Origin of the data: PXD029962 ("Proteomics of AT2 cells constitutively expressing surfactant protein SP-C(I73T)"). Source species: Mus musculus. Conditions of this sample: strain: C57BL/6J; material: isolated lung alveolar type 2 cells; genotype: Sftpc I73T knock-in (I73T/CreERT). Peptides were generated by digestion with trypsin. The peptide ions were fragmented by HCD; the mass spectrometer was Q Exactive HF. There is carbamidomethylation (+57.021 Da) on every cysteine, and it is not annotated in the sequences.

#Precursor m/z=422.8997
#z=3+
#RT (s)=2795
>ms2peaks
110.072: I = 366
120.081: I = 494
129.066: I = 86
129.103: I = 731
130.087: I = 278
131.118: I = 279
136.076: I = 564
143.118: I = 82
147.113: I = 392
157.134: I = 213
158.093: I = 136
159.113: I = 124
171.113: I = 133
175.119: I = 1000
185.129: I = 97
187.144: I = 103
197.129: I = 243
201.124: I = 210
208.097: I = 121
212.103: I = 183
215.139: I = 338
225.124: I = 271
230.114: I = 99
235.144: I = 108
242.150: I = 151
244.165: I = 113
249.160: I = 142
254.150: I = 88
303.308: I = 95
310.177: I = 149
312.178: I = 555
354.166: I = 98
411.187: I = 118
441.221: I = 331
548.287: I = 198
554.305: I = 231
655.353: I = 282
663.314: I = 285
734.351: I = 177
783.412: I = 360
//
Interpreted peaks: 175.119 -> y1 +R; 312.178 -> y2 +H; 441.221 -> y3 +E; 554.305 -> y4 +L; 655.353 -> y5 +T; 783.412 -> y7 +GA; 242.150 -> b2 +LQ; 158.093 -> y1-NH3; 225.124 -> b2-NH3; 354.166 -> b3-NH3; 212.103 -> internal GAT-H2O; 230.114 -> internal GAT; 110.072 -> immonium H
Putative peptide: LQELGATLEHR
Certainty: secure
Calculated monoisotopic mass: 1265.6728 Da
Intensity explained: 41%
Bond coverage: 7 of 10
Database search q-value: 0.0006
Protein: Thiamine-triphosphatase (Thtpa, Q8JZL3)
Organism: Mus musculus
Precursor neutral mass: 1265.677 Da